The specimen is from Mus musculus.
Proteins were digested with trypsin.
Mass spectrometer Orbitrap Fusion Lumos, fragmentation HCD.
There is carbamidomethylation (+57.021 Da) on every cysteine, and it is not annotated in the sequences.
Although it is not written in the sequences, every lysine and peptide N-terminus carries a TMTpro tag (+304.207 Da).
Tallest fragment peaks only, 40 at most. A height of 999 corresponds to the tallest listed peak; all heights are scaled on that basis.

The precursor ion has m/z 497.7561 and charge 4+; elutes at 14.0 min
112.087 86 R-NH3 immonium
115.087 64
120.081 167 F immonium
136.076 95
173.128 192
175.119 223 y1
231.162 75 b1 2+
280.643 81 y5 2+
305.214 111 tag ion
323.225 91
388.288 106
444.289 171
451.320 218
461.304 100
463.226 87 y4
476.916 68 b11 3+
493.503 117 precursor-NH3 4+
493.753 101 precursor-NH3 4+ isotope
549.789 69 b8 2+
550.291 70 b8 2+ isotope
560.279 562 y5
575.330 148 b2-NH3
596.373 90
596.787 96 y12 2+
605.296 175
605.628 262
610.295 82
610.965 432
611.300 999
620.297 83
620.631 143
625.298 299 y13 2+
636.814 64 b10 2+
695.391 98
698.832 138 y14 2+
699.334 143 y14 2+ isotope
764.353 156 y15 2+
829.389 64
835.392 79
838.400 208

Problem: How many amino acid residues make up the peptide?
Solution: 16 residues.

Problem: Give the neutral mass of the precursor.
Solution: Neutral mass = 4 × (m/z − 1.00728) = 1986.995 Da.

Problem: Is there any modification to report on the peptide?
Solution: No.

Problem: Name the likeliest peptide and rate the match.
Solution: RMFGGSGTSSRPSSNR, very strong, 99%

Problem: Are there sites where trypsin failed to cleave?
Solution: The sequence shows 1: after R1.

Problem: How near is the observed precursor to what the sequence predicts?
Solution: Error -1.3 ppm vs. calculated m/z 497.7567.